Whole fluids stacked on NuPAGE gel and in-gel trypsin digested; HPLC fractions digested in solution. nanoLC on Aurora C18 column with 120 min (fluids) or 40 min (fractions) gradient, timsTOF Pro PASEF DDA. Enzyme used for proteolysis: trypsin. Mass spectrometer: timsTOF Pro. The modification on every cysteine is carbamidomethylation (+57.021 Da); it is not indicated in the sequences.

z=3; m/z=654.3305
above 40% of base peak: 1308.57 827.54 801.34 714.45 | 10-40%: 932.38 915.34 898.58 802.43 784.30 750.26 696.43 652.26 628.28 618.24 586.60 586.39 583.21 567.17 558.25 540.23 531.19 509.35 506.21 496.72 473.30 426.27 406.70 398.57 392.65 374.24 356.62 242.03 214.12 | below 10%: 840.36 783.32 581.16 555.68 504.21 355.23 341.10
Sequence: SLENNQDMMAIQIVNLK
Reliability: confident, 99%
Molecular formula: C82H141N23O28S2 | Error: -3.1 ppm | Share of listed intensity explained: 49%
Ion assignments: b7+ 801.34, y6+ 714.45, y7+ 827.54, b7-NH3+ 784.30, y5+ 586.39, y4+ 473.30, b8-NH3+ 915.34, internal VN 214.12, y8+ 898.58, b5+ 558.25, b8+ 932.38, y3+ 374.24, b7-H2O+ 783.32